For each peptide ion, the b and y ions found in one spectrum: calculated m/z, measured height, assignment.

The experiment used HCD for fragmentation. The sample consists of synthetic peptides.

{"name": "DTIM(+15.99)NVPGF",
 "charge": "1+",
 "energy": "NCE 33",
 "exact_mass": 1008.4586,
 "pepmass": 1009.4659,
 "mass_to_charge": [217.082, 320.160, 330.166, 419.229, 477.201, 591.244, 690.313],
 "i": [10.3, 62.2, 40.7, 10.4, 89.0, 56.0, 100.0],
 "assignment": ["b2", "y3", "b3", "y4", "b4", "b5", "b6"]}

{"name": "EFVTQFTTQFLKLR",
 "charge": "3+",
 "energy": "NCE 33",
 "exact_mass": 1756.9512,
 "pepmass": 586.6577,
 "mass_to_charge": [175.119, 265.195, 277.118, 288.203, 338.729, 376.187, 402.758, 416.298, 453.282, 503.806, 529.382, 577.340, 605.293, 641.369, 676.450, 691.893, 741.427, 804.509, 814.962, 905.557, 1006.604, 1153.673, 1281.731, 1382.779],
 "i": [16.5, 1.4, 49.7, 19.9, 3.7, 4.8, 5.7, 28.4, 25.5, 41.6, 27.0, 100.0, 0.7, 28.8, 49.1, 81.1, 22.7, 31.6, 1.6, 43.8, 50.0, 47.5, 3.2, 1.1],
 "assignment": ["y1", "y4 2+", "b2", "y2", "y5 2+", "b3", "y6 2+", "y3", "y7 2+", "y8 2+", "y4", "y9 2+", "b5", "y10 2+", "y5", "y11 2+", "y12 2+", "y6", "y13 2+", "y7", "y8", "y9", "y10", "y11"]}

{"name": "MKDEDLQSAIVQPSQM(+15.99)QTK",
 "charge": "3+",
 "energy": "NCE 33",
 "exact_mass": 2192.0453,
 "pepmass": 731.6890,
 "mass_to_charge": [147.113, 248.160, 376.219, 418.203, 430.695, 619.239, 738.345, 835.398, 860.382, 947.414, 963.456, 1018.451, 1062.525, 1131.535, 1230.604],
 "i": [9.5, 4.1, 3.9, 26.2, 3.6, 4.9, 12.2, 100.0, 6.3, 11.1, 10.9, 36.7, 10.4, 29.8, 8.5],
 "assignment": ["y1", "y2", "y3", "y7 2+", "b7 2+", "b5", "y6", "y7", "b7", "b8", "y8", "b9", "y9", "b10", "b11"]}

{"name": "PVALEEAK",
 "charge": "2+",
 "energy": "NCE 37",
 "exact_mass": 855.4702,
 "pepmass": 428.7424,
 "mass_to_charge": [147.113, 197.128, 218.150, 268.166, 347.193, 381.250, 476.235, 510.292, 589.319, 660.356, 759.425],
 "i": [66.8, 75.0, 100.0, 56.0, 45.5, 8.8, 42.9, 8.7, 34.0, 95.5, 41.5],
 "assignment": ["y1", "b2", "y2", "b3", "y3", "b4", "y4", "b5", "y5", "y6", "y7"]}

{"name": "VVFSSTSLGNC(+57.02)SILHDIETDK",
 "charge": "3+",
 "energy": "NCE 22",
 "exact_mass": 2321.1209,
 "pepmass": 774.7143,
 "mass_to_charge": [147.113, 199.144, 346.213, 433.245, 520.277, 720.341, 722.840, 751.351, 807.893, 851.409, 857.400, 901.933, 945.449, 988.965, 1062.499],
 "i": [2.5, 54.9, 11.7, 5.0, 1.4, 1.6, 1.5, 24.5, 14.8, 17.7, 4.7, 18.6, 25.0, 37.2, 100.0],
 "assignment": ["y1", "b2", "b3", "b4", "b5", "y6", "y12 2+", "y13 2+", "y14 2+", "y15 2+", "y7", "y16 2+", "y17 2+", "y18 2+", "y19 2+"]}

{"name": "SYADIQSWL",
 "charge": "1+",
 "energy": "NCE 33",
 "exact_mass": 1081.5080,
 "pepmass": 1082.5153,
 "mass_to_charge": [251.103, 318.181, 322.140, 437.167, 550.251, 678.309, 765.341],
 "i": [65.1, 9.7, 22.5, 100.0, 18.9, 3.1, 3.2],
 "assignment": ["b2", "y2", "b3", "b4", "b5", "b6", "b7"]}

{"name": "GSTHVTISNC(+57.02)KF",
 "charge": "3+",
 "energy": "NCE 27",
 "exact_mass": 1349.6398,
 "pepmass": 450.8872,
 "mass_to_charge": [145.061, 166.086, 292.145, 294.181, 328.147, 383.167, 392.203, 454.212, 482.236, 553.277, 568.255, 583.283, 603.800, 655.287, 696.367, 768.371, 968.487],
 "i": [5.5, 33.4, 7.8, 16.8, 14.1, 7.2, 5.6, 28.1, 19.8, 4.6, 36.5, 78.3, 10.4, 100.0, 14.8, 11.7, 4.2],
 "assignment": ["b2", "y1", "b6 2+", "y2", "y5 2+", "b4", "b8 2+", "y3", "b5", "y9 2+", "y4", "b6", "y10 2+", "y5", "b7", "y6", "y8"]}

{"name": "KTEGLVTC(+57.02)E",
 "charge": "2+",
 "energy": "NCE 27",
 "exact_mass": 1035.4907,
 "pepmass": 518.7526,
 "mass_to_charge": [148.060, 230.150, 308.091, 314.687, 359.193, 365.211, 409.139, 416.214, 445.226, 508.207, 529.298, 621.291, 628.366, 678.313, 729.414, 807.355, 889.445],
 "i": [43.9, 4.1, 100.0, 2.3, 6.4, 9.2, 60.0, 2.2, 2.5, 18.4, 43.4, 1.1, 78.1, 3.1, 53.8, 1.5, 27.9],
 "assignment": ["y1", "b2", "y2", "b6 2+", "b3", "b7 2+", "y3", "b4", "b8 2+", "y4", "b5", "y5", "b6", "y6", "b7", "y7", "b8"]}

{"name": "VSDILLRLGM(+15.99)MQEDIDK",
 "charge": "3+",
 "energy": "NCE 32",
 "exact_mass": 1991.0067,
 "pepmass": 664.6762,
 "mass_to_charge": [147.113, 187.108, 262.140, 302.135, 375.224, 415.219, 484.300, 490.251, 528.303, 619.293, 676.321, 732.863, 747.352, 789.405, 845.947, 878.392, 903.460, 923.458, 946.976, 1082.449],
 "i": [22.7, 32.3, 30.8, 37.3, 19.2, 9.0, 1.7, 11.5, 2.7, 9.6, 17.9, 53.1, 5.1, 92.9, 39.2, 9.2, 83.0, 6.3, 100.0, 2.6],
 "assignment": ["y1", "b2", "y2", "b3", "y3", "b4", "b9 2+", "y4", "b5", "y5", "y11 2+", "y12 2+", "y6", "y13 2+", "y14 2+", "y7", "y15 2+", "b16 2+", "y16 2+", "y9"]}

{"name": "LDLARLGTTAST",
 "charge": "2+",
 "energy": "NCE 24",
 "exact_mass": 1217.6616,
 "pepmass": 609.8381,
 "mass_to_charge": [120.066, 207.098, 229.118, 278.135, 342.202, 379.182, 413.239, 420.751, 471.274, 480.230, 495.783, 506.793, 537.251, 550.309, 553.296, 569.341, 650.336, 682.425, 739.446, 806.437, 840.494, 877.474, 941.541, 990.558, 1012.579, 1099.611, 1105.585],
 "i": [23.2, 77.7, 28.2, 7.9, 11.5, 8.4, 4.3, 1.7, 15.9, 4.6, 11.1, 28.7, 4.9, 51.0, 1.0, 21.2, 7.4, 17.7, 14.2, 12.4, 22.8, 18.7, 29.8, 18.5, 100.0, 17.7, 8.2],
 "assignment": ["y1", "y2", "b2", "y3", "b3", "y4", "b4", "b8 2+", "b9 2+", "y5", "y10 2+", "b10 2+", "y6", "b11 2+", "y11 2+", "b5", "y7", "b6", "b7", "y8", "b8", "y9", "b9", "y10", "b10", "b11", "y11"]}

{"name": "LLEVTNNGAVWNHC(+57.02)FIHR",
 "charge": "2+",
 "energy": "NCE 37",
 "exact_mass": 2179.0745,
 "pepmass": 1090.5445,
 "mass_to_charge": [175.119, 227.175, 312.178, 356.218, 425.262, 572.330, 732.361, 869.420, 983.463, 1169.542, 1268.611, 1396.669, 1510.712],
 "i": [58.7, 100.0, 30.6, 57.4, 12.9, 22.3, 25.1, 24.8, 29.1, 34.0, 15.4, 12.9, 9.9],
 "assignment": ["y1", "b2", "y2", "b3", "y3", "y4", "y5", "y6", "y7", "y8", "y9", "y11", "y12"]}